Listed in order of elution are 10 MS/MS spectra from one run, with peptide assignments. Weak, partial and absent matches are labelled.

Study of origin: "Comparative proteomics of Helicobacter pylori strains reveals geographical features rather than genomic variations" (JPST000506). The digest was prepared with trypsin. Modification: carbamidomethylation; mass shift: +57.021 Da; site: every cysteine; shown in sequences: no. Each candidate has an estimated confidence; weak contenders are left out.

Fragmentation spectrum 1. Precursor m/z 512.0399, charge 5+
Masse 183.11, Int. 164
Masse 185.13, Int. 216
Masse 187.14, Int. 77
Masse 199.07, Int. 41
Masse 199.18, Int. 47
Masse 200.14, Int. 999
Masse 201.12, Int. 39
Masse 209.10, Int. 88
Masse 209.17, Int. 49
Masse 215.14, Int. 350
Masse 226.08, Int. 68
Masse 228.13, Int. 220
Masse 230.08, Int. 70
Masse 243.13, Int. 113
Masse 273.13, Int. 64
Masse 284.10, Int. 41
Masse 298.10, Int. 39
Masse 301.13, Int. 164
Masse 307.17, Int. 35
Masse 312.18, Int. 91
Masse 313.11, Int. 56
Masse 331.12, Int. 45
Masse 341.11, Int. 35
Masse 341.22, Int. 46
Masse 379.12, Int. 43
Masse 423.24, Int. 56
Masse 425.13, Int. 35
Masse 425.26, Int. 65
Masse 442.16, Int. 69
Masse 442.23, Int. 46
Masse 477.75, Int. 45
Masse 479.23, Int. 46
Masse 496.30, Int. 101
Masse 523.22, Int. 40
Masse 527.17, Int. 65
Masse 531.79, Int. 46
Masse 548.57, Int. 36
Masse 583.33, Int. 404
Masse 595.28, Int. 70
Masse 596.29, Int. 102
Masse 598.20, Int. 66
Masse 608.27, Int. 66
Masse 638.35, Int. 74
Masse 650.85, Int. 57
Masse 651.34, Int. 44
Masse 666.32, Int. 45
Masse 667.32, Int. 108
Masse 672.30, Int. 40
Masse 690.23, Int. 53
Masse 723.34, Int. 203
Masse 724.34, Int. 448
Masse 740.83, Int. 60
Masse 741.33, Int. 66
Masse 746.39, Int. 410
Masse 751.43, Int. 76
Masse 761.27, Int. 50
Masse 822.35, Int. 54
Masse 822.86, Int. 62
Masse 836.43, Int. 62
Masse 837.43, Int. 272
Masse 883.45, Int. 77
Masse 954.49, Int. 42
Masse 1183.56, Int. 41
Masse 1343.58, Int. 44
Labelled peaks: 312.18 (y2 +HR), 425.26 (y3 +L), 496.30 (y4 +A), 583.33 (y5 +S), 746.39 (y6 +Y), 883.45 (y7 +H), 442.23 (y7++), 954.49 (y8 +A), 477.75 (y8++), 1183.56 (y10 +ND), 1343.58 (y11 +C), 672.30 (y11++), 740.83 (y12++ +H), 548.57 (y13+++ +Y), 228.13 (b2 +NI), 341.22 (b3 +L), 200.14 (a2), 187.14 (internal TI-CO), 209.10 (internal AH), 215.14 (internal TI), 230.08 (internal ND), 243.13 (internal LE), 273.13 (internal YH-CO), 298.10 (internal HC), 301.13 (internal YH), 313.11 (internal NDT-H2O), 331.12 (internal NDT), 527.17 (internal HCND), 741.33 (y12++ isotope)
Possible sequences:
- NILENDTIYHCNDAHYSALHR	0.99
Precursor error: +0.8 ppm
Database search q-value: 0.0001
Probably mixed in: ALLGAGDTFR, charge 2, m/z 510.78; its peaks: 185.13 (b2), 423.24 (y3), 595.28 (y5), 666.32 (y6), 723.34 (y7), 836.43 (y8)

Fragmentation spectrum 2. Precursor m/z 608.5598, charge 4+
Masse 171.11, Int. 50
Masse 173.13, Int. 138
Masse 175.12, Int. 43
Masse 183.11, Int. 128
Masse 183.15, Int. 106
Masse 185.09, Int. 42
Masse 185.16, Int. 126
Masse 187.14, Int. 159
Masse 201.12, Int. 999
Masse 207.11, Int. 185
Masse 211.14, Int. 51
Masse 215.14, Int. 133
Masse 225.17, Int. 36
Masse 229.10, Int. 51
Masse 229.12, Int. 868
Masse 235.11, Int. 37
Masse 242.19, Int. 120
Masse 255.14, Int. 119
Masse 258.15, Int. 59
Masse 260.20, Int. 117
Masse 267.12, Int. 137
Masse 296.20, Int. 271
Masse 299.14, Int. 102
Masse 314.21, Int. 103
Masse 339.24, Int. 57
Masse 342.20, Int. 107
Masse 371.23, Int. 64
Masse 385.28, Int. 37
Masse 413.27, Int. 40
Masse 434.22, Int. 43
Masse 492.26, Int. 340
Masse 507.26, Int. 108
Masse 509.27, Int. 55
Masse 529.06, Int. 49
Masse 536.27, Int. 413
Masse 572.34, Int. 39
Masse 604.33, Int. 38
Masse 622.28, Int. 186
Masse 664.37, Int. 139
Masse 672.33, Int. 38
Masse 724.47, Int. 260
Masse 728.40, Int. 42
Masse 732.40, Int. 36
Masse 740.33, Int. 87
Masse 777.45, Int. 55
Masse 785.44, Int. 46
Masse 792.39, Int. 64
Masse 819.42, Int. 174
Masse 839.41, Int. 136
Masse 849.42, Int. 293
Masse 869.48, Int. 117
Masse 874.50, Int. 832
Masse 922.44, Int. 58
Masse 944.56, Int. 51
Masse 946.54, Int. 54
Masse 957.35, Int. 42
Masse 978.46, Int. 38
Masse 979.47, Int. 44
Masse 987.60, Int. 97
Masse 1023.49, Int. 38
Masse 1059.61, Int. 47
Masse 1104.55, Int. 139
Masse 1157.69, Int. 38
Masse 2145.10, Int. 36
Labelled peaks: 260.20 (y2 +LK), 507.26 (y4 +CS), 622.28 (y5 +D), 792.39 (y7 +GL), 849.42 (y8 +G), 978.46 (y9 +E), 201.12 (b2 +VT), 314.21 (b3 +I), 413.27 (b4 +V), 242.19 (y2-H2O), 183.11 (b2-H2O), 296.20 (b3-H2O), 173.13 (a2), 385.28 (a4), 740.33 (internal PENRNE), 979.47 (y9 isotope)
Possible sequences:
- VTIVPENRNEVTTEGGLDCSLK	0.90
Precursor error: +1.7 ppm
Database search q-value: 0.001

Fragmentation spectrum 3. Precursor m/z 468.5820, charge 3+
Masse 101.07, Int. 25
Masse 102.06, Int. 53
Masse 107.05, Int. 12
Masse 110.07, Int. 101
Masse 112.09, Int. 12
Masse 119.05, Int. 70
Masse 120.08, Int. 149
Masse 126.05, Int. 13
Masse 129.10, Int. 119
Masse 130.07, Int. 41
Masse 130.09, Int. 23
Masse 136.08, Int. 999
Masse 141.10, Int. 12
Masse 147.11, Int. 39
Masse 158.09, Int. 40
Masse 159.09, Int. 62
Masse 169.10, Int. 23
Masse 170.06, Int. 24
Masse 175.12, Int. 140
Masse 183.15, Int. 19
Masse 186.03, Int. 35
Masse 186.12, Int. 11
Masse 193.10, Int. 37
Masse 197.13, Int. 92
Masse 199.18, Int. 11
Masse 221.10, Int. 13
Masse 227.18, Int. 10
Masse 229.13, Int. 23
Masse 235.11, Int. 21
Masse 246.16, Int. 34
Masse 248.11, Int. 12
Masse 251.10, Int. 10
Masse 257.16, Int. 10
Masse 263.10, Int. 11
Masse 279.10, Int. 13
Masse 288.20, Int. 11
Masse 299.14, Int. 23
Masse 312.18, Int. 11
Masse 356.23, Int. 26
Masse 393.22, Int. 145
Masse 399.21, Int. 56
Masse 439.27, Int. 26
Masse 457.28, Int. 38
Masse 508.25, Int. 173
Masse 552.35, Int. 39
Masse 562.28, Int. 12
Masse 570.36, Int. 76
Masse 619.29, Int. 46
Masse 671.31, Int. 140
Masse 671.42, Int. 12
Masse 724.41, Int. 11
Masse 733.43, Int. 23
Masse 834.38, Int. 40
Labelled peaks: 175.12 (y1 +R), 246.16 (y2 +A), 393.22 (y3 +F), 508.25 (y4 +D), 671.31 (y5 +Y), 834.38 (y6 +Y), 257.16 (b2 +KQ), 356.23 (b3 +V), 457.28 (b4 +T), 570.36 (b5 +I), 733.43 (b6 +Y), 158.09 (y1-NH3), 229.13 (y2-NH3), 120.08 (b2-H2O++), 439.27 (b4-H2O), 552.35 (b5-H2O), 235.11 (internal DF-CO), 251.10 (internal YD-CO), 263.10 (internal DF), 279.10 (internal YD), 101.07 (immonium Q), 112.09 (immonium R-NH3), 136.08 (immonium Y)
Possible sequences:
- KQVTIYYDFAR	0.99
Precursor error: -0.2 ppm
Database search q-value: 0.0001

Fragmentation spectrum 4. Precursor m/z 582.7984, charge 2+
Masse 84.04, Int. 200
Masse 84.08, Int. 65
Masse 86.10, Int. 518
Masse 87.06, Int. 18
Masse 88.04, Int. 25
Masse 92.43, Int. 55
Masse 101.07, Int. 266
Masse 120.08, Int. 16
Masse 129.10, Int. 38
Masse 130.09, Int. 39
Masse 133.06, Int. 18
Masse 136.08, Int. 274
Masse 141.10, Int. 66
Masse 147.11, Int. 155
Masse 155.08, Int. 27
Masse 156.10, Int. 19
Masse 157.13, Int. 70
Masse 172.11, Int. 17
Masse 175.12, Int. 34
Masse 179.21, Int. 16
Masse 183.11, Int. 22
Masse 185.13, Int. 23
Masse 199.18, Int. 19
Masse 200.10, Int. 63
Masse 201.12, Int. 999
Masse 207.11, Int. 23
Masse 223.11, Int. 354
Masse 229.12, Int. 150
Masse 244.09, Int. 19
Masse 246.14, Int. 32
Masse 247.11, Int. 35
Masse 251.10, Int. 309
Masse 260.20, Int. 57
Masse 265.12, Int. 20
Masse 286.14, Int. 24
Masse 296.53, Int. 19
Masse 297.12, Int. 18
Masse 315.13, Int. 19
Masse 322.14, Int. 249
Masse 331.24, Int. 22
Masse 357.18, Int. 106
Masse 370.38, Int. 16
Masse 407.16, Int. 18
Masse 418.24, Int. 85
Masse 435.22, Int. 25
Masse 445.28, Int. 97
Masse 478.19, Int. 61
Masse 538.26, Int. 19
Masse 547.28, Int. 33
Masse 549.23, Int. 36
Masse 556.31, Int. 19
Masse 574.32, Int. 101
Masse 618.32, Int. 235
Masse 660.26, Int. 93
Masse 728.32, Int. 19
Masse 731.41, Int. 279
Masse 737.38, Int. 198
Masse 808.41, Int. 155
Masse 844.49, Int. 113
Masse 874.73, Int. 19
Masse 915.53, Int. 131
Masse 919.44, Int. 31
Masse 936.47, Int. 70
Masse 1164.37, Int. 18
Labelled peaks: 147.11 (y1 +K), 260.20 (y2 +I), 331.24 (y3 +A), 445.28 (y4 +N), 574.32 (y5 +E), 737.38 (y6 +Y), 808.41 (y7 +A), 936.47 (y8 +Q), 229.12 (b2 +DI), 357.18 (b3 +Q), 129.10 (y1-H2O), 130.09 (y1-NH3), 556.31 (y5-H2O), 919.44 (y8-NH3), 88.04 (a1), 201.12 (a2), 157.13 (internal AI-CO), 172.11 (internal QA-CO), 185.13 (internal AI), 200.10 (internal QA), 244.09 (internal EN), 315.13 (internal ENA), 407.16 (internal YEN), 478.19 (internal AYEN), 84.04 (immonium E-H2O), 84.08 (immonium K-NH3), 86.10 (immonium L/I), 87.06 (immonium N), 101.07 (immonium Q), 136.08 (immonium Y)
Possible sequences:
- DIQAYENAIK	0.50
- DLQAYENAIK	0.50
Probably mixed in: SYAILAEATAR, charge 2, m/z 583.32; its peaks: 175.12 (y1), 251.10 (b2), 322.14 (b3), 418.24 (y4), 435.22 (b4), 547.28 (y5), 618.32 (y6), 731.41 (y7), 844.49 (y8), 915.53 (y9)

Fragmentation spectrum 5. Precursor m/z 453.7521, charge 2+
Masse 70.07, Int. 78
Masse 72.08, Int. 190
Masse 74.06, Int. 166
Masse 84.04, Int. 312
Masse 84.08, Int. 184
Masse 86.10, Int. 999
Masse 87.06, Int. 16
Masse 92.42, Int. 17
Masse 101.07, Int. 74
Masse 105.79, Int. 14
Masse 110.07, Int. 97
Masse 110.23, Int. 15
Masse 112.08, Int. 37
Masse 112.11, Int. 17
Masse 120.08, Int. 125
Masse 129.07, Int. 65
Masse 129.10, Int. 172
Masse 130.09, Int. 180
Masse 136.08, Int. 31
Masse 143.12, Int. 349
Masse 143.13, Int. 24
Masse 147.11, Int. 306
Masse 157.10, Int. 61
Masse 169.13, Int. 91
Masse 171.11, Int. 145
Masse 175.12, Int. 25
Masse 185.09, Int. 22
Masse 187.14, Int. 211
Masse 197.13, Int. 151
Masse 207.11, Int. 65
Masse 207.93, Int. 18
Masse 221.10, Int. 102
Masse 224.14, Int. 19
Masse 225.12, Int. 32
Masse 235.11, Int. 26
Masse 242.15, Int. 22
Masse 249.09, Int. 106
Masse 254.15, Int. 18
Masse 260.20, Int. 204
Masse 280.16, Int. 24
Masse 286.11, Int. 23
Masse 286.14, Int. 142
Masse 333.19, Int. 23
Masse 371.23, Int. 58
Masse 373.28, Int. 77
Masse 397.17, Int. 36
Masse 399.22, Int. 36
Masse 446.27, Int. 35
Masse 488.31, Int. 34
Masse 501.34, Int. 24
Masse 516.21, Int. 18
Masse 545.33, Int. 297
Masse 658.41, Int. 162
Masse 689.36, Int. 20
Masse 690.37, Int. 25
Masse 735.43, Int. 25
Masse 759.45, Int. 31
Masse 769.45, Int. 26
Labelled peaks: 147.11 (y1 +K), 260.20 (y2 +L), 373.28 (y3 +I), 488.31 (y4 +D), 545.33 (y5 +G), 658.41 (y6 +L), 759.45 (y7 +T), 249.09 (b2 +M[+15.9949]T), 129.10 (y1-H2O), 130.09 (y1-NH3), 371.23 (y7-H2O++), 185.09 (b2-CH4SO), 516.21 (b5-H2O), 221.10 (a2), 143.12 (internal LG-CO), 171.11 (internal LG), 286.14 (internal LGD), 399.22 (internal LGDI), 74.06 (immonium T), 84.08 (immonium K-NH3), 86.10 (immonium L/I)
Possible sequences:
- M[+15.9949]TLGDILK	0.99
Precursor error: +0.5 ppm
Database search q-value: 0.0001

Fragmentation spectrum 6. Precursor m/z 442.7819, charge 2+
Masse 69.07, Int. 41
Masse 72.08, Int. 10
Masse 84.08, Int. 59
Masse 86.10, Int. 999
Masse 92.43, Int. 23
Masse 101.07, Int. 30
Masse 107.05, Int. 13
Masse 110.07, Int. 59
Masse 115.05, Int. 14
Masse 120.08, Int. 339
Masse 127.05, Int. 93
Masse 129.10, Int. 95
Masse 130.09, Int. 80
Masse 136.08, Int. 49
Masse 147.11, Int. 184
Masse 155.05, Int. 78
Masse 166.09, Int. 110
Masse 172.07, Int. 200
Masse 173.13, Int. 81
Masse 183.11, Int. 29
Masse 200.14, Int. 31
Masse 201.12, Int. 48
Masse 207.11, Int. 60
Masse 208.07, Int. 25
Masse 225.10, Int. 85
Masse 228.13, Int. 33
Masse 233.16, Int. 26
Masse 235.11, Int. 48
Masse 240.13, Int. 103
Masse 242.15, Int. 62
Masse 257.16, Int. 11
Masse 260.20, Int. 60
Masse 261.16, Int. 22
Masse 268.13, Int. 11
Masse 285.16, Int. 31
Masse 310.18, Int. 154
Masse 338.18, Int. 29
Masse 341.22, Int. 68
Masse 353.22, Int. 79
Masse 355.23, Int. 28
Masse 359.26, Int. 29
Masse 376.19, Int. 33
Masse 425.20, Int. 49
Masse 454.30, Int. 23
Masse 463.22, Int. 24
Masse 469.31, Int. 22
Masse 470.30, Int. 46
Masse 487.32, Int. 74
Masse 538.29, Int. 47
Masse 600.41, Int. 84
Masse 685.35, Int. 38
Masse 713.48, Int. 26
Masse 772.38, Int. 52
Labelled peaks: 147.11 (y1 +K), 260.20 (y2 +I), 359.26 (y3 +V), 487.32 (y4 +Q), 600.41 (y5 +L), 172.07 (b2 +GN), 285.16 (b3 +L), 129.10 (y1-H2O), 130.09 (y1-NH3), 469.31 (y4-H2O), 470.30 (y4-NH3), 155.05 (b2-NH3), 268.13 (b3-NH3), 257.16 (a3), 200.14 (internal NL-CO), 228.13 (internal NL), 242.15 (internal LQ), 341.22 (internal NLL), 355.23 (internal LLQ), 454.30 (internal LLQV), 72.08 (immonium V), 84.08 (immonium K-NH3), 86.10 (immonium L/I), 101.07 (immonium Q)
Possible sequences:
- GNLLQVIK	0.99
Precursor error: +0.2 ppm
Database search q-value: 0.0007

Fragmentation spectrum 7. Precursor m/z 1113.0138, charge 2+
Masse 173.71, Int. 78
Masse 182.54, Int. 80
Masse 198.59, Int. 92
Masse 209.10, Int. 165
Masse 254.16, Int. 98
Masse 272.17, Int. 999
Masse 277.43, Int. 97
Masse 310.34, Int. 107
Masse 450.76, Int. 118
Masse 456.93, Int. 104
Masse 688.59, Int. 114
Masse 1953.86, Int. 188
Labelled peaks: 272.17 (y2 +PR), 209.10 (b2 +AH), 1953.86 (b17), 254.16 (y2-H2O)
Possible sequences:
- AHLCEIYTDVDGVYTTDPR	0.60

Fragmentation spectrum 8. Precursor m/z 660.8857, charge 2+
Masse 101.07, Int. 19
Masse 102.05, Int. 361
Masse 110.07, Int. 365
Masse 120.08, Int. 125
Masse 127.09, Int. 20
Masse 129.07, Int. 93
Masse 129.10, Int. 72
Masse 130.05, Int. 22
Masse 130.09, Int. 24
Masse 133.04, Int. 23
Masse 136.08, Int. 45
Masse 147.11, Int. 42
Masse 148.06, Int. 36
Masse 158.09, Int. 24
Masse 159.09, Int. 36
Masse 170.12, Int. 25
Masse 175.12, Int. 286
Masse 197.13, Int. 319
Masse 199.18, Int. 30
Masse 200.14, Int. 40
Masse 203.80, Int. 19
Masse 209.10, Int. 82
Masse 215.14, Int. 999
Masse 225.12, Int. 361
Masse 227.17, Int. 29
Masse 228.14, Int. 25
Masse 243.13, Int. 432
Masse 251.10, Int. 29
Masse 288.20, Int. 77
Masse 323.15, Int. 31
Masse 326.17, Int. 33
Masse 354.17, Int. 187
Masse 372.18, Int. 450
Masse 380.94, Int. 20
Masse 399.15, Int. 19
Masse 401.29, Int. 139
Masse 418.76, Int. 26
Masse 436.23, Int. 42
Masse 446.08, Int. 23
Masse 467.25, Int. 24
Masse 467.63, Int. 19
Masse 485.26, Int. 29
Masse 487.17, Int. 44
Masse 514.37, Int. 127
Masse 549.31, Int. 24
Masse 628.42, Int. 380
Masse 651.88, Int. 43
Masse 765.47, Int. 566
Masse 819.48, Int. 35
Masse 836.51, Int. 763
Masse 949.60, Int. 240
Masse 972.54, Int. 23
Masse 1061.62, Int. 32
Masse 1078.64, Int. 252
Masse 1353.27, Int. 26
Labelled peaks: 175.12 (y1 +R), 288.20 (y2 +L), 401.29 (y3 +I), 514.37 (y4 +L), 628.42 (y5 +N), 765.47 (y6 +H), 836.51 (y7 +A), 418.76 (y7++), 949.60 (y8 +I), 1078.64 (y9 +E), 243.13 (b2 +EI), 372.18 (b3 +E), 485.26 (b4 +I), 158.09 (y1-NH3), 819.48 (y7-NH3), 1061.62 (y9-NH3), 225.12 (b2-H2O), 354.17 (b3-H2O), 467.25 (b4-H2O), 102.05 (a1), 215.14 (a2), 651.88 (precursor-H2O++), 199.18 (internal LI-CO), 200.14 (internal NL-CO), 209.10 (internal AH), 227.17 (internal LI), 228.14 (internal NL), 323.15 (internal AHN), 436.23 (internal IAHN), 110.07 (immonium H)
Possible sequences:
- EIEIAHNLILR	0.99
Precursor error: +0.5 ppm
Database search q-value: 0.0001

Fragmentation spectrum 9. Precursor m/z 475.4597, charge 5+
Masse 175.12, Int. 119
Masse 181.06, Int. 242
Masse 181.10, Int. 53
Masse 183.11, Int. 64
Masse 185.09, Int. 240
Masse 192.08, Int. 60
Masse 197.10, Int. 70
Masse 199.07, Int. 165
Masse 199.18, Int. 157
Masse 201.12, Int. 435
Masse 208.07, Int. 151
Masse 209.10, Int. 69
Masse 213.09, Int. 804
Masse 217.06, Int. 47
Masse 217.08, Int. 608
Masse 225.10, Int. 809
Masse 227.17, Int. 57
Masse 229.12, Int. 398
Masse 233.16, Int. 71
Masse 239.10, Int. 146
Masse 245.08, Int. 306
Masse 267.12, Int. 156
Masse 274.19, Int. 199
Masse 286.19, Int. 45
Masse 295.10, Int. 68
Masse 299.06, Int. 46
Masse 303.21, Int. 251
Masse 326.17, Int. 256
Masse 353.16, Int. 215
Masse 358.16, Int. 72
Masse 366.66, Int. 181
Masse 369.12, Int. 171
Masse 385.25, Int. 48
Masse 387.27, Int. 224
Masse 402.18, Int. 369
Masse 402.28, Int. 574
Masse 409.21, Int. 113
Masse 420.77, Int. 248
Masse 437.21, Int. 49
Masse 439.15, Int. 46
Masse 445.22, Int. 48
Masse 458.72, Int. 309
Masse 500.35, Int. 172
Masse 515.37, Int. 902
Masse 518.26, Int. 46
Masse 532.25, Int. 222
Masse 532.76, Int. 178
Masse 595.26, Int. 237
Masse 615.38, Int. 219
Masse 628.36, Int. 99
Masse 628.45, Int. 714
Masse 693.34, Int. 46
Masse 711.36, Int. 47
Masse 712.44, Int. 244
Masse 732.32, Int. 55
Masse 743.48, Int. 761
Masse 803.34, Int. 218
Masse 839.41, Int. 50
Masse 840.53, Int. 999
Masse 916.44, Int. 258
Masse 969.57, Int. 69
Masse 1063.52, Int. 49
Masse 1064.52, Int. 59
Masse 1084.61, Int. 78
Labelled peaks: 303.21 (y2 +RK), 402.28 (y3 +V), 515.37 (y4 +I), 628.45 (y5 +I), 743.48 (y6 +D), 840.53 (y7 +P), 420.77 (y7++), 969.57 (y8 +E), 1084.61 (y9 +D), 225.10 (b2 +SH), 353.16 (b3 +Q), 595.26 (b6 +GAN), 732.32 (b7 +H), 366.66 (b7++), 402.18 (b8++ +A), 916.44 (b9 +I), 458.72 (b9++), 1063.52 (b10 +F), 286.19 (y2-NH3), 385.25 (y3-NH3), 197.10 (a2), 185.09 (internal PD-CO), 199.18 (internal LL-CO), 201.12 (internal LD-CO), 209.10 (internal HA), 213.09 (internal PD), 217.08 (internal DE-CO), 227.17 (internal LL), 229.12 (internal LD), 245.08 (internal DE), 326.17 (internal PDI), 1064.52 (b10 isotope)
Possible sequences:
- SHQGANHAIFLLDEPDIIVRK	0.99
Precursor error: +0.9 ppm
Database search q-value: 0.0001

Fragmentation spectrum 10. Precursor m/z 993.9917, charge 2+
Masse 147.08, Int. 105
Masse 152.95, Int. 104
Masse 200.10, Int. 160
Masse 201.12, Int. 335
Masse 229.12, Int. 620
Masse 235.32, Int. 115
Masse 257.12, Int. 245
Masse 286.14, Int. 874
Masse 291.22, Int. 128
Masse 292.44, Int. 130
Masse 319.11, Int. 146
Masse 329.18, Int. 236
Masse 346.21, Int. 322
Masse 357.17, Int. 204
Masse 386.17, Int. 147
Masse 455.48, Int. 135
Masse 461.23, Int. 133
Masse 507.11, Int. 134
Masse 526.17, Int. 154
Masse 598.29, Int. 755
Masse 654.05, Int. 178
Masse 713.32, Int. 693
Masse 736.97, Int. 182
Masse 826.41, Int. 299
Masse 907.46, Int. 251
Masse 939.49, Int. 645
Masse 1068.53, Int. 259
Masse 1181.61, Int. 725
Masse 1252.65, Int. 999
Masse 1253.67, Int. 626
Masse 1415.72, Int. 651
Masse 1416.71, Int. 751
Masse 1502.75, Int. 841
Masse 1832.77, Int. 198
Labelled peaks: 346.21 (y3 +AQK), 461.23 (y4 +D), 598.29 (y5 +H), 713.32 (y6 +D), 826.41 (y7 +I), 939.49 (y8 +L), 1068.53 (y9 +E), 1181.61 (y10 +L), 1252.65 (y11 +A), 1415.72 (y12 +Y), 1502.75 (y13 +S), 229.12 (b2 +VE), 286.14 (b3 +G), 357.17 (b4 +A), 329.18 (y3-NH3), 201.12 (a2), 200.10 (internal AQ), 257.12 (internal GAQ), 386.17 (internal EGAQ)
Possible sequences:
- VEGAQSYALELIDHDAQK	0.99
Precursor error: -0.3 ppm
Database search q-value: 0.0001